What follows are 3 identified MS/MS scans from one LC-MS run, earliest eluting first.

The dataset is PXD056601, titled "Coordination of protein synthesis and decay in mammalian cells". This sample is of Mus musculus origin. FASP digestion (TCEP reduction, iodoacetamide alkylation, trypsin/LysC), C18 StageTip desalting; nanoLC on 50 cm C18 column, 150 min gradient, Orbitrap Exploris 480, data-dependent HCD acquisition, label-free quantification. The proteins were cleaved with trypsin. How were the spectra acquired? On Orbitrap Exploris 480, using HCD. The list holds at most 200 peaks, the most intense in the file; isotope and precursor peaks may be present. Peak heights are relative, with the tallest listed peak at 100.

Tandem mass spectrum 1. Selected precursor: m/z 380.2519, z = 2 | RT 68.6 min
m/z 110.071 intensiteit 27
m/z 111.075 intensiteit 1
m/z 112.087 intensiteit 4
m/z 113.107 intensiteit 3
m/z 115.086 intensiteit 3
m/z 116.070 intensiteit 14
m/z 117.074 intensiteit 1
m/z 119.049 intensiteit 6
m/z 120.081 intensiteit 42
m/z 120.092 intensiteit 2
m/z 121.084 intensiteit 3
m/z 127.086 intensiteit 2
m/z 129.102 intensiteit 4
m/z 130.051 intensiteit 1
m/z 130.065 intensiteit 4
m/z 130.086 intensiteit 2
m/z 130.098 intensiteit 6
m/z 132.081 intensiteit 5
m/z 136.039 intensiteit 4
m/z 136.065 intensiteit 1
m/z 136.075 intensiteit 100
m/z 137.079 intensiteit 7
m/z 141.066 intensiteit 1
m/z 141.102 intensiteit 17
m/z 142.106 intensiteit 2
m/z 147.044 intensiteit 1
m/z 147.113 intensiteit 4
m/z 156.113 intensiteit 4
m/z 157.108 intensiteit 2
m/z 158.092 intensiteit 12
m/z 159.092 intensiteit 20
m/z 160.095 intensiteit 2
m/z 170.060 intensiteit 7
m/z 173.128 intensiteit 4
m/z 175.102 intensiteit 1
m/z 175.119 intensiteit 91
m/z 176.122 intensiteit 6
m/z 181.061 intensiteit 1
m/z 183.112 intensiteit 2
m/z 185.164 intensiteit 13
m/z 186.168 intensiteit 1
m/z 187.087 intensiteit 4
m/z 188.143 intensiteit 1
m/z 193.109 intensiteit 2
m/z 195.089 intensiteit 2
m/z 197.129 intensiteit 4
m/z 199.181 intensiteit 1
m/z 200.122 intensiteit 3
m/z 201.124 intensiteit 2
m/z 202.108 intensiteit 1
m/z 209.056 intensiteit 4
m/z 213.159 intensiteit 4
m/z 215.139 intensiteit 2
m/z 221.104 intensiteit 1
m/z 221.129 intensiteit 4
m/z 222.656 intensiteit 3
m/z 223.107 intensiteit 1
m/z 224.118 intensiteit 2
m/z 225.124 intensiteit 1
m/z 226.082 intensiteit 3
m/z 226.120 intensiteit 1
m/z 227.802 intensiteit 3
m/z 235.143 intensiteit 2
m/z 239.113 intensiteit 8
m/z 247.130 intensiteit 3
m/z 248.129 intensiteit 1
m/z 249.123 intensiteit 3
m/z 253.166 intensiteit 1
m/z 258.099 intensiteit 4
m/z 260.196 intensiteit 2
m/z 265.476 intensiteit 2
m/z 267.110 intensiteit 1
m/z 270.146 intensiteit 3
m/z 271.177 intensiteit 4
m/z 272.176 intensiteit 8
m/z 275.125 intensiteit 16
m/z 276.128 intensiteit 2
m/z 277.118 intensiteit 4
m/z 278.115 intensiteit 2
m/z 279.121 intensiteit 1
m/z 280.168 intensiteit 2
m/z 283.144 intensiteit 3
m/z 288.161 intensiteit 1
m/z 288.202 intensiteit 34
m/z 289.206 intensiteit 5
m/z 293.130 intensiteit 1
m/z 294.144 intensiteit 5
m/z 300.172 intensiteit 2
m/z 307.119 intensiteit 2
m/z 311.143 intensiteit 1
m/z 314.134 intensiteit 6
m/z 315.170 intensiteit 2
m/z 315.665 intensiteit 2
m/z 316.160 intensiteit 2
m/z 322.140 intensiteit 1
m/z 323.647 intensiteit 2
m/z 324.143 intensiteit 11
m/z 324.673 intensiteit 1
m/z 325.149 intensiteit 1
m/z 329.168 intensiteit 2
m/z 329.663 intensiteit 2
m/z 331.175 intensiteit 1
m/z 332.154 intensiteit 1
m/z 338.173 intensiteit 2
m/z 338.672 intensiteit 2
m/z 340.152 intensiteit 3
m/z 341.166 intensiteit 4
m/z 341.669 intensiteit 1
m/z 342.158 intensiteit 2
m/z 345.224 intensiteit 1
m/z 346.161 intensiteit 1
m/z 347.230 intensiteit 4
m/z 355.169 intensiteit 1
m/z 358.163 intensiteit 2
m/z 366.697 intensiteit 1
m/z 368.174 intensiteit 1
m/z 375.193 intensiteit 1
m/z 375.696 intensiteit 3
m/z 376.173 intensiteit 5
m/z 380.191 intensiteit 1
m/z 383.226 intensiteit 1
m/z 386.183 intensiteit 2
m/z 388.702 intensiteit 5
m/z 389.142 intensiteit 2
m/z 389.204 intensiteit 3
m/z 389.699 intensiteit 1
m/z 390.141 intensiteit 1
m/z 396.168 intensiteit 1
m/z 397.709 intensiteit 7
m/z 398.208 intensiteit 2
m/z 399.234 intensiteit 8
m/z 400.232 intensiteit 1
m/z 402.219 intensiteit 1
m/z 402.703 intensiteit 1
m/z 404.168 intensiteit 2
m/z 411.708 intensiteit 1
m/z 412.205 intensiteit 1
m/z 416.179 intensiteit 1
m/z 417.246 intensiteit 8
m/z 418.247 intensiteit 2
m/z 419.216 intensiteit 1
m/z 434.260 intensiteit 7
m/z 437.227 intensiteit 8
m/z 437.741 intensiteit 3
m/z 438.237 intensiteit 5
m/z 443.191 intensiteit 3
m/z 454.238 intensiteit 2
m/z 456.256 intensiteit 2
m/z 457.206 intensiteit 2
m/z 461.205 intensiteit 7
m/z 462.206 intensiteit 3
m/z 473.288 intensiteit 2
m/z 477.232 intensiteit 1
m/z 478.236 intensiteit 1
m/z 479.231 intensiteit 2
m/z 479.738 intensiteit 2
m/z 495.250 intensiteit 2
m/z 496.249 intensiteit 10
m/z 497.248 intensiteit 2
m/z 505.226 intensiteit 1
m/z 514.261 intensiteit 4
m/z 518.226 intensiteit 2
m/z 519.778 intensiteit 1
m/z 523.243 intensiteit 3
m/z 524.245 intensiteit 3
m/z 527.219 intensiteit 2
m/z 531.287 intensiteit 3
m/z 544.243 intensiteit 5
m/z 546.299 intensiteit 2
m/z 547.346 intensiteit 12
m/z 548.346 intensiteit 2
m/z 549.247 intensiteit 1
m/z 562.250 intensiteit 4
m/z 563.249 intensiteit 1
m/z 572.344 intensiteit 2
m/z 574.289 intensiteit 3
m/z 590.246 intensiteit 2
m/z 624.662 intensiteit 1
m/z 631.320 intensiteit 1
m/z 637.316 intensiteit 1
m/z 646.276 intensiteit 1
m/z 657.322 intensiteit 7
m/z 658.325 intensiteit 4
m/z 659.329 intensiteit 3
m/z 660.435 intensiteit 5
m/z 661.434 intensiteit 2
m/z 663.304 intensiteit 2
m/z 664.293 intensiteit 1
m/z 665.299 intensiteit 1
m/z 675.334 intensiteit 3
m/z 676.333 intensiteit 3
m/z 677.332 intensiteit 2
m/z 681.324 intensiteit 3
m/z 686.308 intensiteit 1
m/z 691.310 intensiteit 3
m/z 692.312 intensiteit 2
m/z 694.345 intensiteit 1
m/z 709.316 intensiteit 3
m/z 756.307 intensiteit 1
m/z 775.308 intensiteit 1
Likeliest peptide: VLISSLK
Certainty: 90%
Assignments: 185.164 a2 | 547.346 y5 | 434.260 y4 | 660.435 y6 | 347.230 y3 | 147.113 y1 | 213.159 b2 | 129.102 y1-H2O | 548.346 y5 M+1 | 130.086 y1-NH3 | 661.434 y6 M+1 | 260.196 y2 | 186.168 a2 M+1

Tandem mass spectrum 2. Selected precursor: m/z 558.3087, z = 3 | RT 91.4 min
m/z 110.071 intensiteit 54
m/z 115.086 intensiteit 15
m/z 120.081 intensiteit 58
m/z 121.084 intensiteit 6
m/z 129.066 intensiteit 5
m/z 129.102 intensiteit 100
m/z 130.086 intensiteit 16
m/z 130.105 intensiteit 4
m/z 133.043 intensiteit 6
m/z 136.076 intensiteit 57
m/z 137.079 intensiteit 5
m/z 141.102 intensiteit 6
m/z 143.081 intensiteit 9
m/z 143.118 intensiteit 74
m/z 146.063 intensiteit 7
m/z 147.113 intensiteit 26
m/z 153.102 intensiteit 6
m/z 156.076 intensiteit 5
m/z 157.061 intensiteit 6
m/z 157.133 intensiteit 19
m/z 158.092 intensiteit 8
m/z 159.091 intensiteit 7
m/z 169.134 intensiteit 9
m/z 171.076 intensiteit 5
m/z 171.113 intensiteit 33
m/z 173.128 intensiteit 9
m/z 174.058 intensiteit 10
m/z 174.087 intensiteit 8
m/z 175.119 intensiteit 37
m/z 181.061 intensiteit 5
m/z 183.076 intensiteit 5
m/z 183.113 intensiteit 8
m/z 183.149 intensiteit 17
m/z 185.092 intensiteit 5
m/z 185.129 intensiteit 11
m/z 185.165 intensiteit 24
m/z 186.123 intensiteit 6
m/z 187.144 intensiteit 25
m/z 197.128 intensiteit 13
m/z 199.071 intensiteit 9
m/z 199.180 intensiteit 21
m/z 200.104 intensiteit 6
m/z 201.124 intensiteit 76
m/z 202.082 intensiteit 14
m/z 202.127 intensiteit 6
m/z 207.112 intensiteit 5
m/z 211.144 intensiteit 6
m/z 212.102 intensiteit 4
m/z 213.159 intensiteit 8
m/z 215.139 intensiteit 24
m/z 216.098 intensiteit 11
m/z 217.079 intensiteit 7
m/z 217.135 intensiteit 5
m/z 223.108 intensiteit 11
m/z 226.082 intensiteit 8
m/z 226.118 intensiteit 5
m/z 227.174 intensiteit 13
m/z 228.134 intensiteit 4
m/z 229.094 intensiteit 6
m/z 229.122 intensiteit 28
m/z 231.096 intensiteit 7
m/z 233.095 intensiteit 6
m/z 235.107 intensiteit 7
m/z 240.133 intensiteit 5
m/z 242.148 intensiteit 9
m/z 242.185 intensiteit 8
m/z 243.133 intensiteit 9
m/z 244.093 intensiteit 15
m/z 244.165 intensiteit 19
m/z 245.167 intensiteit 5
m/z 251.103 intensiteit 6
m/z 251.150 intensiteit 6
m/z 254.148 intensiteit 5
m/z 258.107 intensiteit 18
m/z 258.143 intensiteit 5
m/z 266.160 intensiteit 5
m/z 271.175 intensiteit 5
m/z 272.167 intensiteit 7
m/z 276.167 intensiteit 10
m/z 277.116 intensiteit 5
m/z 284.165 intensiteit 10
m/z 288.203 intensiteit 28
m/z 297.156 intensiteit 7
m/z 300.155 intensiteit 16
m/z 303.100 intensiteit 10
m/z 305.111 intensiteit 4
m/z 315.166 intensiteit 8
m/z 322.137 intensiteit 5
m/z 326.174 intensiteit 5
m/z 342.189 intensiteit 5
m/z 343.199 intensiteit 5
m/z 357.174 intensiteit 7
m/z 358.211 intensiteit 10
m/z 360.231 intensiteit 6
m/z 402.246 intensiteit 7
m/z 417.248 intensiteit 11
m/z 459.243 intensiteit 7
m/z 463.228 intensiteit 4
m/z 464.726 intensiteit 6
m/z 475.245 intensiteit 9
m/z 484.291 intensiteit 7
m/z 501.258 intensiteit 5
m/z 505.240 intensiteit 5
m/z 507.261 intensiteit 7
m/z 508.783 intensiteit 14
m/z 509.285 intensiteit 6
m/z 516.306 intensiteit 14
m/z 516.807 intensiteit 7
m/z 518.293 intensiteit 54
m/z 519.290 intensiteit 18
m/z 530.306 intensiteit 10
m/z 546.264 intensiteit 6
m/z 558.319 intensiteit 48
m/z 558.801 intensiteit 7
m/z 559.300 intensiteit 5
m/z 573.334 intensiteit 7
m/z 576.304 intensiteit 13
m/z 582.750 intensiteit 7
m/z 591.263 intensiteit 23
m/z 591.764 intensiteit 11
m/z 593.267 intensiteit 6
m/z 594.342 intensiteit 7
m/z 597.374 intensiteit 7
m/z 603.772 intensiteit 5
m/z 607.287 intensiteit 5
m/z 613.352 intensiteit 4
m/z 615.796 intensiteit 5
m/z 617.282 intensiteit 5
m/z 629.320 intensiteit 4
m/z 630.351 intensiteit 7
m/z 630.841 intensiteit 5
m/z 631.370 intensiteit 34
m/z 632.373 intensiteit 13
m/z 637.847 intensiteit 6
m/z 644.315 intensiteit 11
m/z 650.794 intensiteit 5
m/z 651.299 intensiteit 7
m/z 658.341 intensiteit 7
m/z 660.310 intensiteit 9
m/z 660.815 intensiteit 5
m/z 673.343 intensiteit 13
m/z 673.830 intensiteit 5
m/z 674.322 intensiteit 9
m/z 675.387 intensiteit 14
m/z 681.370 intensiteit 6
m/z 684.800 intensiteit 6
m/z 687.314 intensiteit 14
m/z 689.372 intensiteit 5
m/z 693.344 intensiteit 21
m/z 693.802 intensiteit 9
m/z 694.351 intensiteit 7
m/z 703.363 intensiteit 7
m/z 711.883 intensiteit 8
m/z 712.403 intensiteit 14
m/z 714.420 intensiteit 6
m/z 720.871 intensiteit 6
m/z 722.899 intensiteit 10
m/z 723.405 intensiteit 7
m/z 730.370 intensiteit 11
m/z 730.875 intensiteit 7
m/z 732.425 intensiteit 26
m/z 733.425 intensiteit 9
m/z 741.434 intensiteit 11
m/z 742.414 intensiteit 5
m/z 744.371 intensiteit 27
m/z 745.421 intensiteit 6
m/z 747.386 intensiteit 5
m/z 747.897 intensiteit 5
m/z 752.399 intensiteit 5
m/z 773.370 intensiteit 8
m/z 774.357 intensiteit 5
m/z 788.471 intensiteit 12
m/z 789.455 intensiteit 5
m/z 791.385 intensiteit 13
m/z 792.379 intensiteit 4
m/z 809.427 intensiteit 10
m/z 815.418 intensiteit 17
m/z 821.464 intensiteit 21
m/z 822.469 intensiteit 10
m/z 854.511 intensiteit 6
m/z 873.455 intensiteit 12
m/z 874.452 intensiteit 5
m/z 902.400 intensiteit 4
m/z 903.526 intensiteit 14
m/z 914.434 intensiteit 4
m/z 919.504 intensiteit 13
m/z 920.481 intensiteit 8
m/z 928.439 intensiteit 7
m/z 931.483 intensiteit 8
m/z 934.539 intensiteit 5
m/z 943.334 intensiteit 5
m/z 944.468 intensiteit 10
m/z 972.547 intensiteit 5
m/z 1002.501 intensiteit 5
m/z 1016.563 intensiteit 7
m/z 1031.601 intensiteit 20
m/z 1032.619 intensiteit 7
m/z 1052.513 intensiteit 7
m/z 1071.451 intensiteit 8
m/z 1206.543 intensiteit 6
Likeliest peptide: DLAVENPIKYQGLGR
Certainty: 90%
Assignments: 201.124 a2 | 136.076 imm. Y | 175.119 y1 | 229.122 b2 | 821.464 y7 | 1031.601 y9 | 300.155 b3 | 516.306 y9++ | 822.469 y7 M+1 | 722.899 y13++ | 530.306 y5 | 158.092 y1-NH3 | 516.807 y9++ M+1 | 402.246 y4 | 723.405 y13++ M+1 | 202.127 a2 M+1 | 637.847 y11++ | 934.539 y8 | 137.079 imm. Y M+1
Further peaks fit a co-eluting peptide: NSLKEANHDGDFGITLTELR (4+, m/z 558.28): 202.082 b2 | 288.203 y2 | 315.166 b3 | 417.248 y3 | 518.293 y4 | 732.425 y6

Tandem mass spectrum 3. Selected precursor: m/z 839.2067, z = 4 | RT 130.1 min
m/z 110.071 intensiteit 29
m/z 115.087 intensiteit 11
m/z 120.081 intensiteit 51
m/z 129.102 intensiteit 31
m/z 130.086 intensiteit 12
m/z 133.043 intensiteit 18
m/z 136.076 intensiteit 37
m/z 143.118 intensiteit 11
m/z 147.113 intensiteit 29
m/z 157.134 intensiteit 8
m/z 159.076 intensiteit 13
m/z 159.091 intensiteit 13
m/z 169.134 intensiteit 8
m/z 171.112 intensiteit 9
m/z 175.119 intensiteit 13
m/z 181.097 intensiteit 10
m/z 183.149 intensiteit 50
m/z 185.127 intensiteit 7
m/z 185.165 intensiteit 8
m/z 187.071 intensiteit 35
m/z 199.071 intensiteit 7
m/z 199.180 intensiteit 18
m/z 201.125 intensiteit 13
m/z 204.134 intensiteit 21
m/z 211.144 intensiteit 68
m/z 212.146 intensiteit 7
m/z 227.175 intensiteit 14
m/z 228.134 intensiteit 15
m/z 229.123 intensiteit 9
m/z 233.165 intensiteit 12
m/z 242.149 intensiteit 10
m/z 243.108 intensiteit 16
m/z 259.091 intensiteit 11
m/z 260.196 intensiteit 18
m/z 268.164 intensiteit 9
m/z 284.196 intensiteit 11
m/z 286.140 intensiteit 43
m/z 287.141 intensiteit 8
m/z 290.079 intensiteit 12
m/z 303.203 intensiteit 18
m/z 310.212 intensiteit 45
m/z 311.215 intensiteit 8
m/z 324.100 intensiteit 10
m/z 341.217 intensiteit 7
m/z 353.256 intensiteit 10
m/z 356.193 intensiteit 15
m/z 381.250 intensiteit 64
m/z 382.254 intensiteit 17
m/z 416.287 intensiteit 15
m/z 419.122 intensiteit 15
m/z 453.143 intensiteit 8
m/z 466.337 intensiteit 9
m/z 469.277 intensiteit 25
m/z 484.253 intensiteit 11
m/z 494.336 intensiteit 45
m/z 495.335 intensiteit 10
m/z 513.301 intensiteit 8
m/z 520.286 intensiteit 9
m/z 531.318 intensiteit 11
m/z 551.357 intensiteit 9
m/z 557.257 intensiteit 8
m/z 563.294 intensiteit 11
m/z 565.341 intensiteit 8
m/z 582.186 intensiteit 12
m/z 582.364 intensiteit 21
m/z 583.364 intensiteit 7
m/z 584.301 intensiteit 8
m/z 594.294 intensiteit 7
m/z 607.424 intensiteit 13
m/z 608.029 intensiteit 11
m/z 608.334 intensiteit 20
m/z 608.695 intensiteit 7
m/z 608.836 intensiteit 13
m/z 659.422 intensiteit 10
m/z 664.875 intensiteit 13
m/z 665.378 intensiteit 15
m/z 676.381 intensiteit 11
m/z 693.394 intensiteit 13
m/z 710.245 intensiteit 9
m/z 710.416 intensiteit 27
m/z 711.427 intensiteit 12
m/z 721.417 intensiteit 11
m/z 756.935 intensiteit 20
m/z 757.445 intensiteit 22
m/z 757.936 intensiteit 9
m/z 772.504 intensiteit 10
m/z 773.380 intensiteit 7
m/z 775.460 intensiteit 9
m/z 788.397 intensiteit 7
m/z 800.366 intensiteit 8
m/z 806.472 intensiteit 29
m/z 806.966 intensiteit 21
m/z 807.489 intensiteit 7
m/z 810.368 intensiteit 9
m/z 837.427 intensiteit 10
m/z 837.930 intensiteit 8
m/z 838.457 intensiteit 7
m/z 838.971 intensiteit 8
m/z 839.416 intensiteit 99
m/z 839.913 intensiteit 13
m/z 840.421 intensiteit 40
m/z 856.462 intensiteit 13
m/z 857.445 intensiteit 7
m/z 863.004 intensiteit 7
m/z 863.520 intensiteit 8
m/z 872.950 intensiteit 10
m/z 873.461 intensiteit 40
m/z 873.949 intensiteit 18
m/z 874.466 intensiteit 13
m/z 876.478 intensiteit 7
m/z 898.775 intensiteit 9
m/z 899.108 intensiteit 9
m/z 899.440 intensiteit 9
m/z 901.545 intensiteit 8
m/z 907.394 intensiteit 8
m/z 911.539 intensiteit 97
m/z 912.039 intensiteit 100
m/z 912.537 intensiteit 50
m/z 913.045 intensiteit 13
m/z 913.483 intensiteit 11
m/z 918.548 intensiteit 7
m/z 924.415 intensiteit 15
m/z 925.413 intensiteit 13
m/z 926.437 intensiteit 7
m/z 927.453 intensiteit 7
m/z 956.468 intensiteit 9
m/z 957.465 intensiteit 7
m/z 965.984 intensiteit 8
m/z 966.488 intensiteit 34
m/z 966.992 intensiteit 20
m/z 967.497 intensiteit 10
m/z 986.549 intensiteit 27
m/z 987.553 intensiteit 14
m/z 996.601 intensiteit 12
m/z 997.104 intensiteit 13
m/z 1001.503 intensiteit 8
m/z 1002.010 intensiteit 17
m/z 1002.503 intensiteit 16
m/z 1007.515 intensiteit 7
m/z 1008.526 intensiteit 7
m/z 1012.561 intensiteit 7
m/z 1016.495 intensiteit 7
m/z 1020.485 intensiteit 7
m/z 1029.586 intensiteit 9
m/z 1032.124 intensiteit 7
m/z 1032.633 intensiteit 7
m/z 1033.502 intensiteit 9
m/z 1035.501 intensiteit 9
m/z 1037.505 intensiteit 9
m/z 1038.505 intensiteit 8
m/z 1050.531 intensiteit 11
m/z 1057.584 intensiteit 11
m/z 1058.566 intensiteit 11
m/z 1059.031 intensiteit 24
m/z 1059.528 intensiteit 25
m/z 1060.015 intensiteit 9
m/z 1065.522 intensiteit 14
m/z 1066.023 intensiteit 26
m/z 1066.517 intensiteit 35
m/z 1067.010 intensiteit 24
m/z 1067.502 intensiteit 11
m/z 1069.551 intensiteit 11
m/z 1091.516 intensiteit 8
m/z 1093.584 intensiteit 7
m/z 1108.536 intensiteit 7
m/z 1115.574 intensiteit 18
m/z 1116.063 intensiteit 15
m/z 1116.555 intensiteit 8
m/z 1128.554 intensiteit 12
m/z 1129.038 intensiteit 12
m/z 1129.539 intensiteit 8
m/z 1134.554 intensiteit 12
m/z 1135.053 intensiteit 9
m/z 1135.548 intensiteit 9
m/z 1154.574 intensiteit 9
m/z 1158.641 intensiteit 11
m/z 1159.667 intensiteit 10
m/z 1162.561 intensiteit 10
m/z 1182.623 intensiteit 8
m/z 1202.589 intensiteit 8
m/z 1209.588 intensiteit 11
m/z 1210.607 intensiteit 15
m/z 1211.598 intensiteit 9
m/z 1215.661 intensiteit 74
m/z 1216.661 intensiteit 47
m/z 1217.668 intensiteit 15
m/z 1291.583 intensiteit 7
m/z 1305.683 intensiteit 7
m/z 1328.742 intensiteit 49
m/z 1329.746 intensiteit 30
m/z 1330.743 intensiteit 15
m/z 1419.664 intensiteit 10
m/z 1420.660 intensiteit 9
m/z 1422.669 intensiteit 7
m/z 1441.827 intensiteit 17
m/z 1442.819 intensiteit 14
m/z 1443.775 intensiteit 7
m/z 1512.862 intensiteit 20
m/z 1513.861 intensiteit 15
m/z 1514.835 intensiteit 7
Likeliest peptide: LLNQLQYC[+57.0215]EEAGIPLVAIIGEQELKDGVIK
Certainty: 99%
Assignments: 912.039 y17++ M+1 | 911.539 y17++ | 1215.661 y11 | 381.250 internal GIPL | 912.537 y17++ M+2 | 1328.742 y12 | 1216.661 y11 M+1 | 494.336 internal PLVAI | 310.212 internal PLV | 136.076 imm. Y | 129.102 y1-H2O | 1329.746 y12 M+1 | 147.113 y1 | 806.472 y15++ | 710.416 b6 | 469.277 b4 | 582.364 b5 | 608.334 y11++ | 756.935 y14++ | 1512.862 y14 | 199.180 a2 | 133.043 imm. C(cam) | 260.196 y2 | 1441.827 y13 | 382.254 internal GIPL M+1 | 1513.861 y14 M+1 | 1217.668 y11 M+2 | 665.378 y12++ M+1 | 419.122 internal C[+57.0215]EE | 1330.743 y12 M+2 | 416.287 y4 | 356.193 internal LNQ | 227.175 b2 | 1442.819 y13 M+1 | 997.104 y19++ M+1 | 608.836 y11++ M+1 | 913.045 y17++ M+3 | 693.394 b6-NH3 | 664.875 y12++ | 856.462 b7-NH3 | 130.086 y1-NH3 | 582.186 internal YC[+57.0215]EE | 996.601 y19++ | 1158.641 y10 | 531.318 y5 | 284.196 internal LVA | 484.253 internal NQLQ | 721.417 y13++ | 608.029 y17+++ | 1162.561 b9 | 1419.664 b12 | 242.149 internal AGI | 495.335 internal PLVAI M+1 | 1029.586 y9 | 268.164 internal GIP | 1420.660 b12 M+1 | 311.215 internal PLV M+1 | 453.143 internal YC[+57.0215]E | 901.545 y8 | 565.341 b5-NH3 | 513.301 y5-H2O | 1012.561 y9-NH3 | 583.364 b5 M+1 | 863.004 y16++ | 341.217 b3 | 1016.495 b8-NH3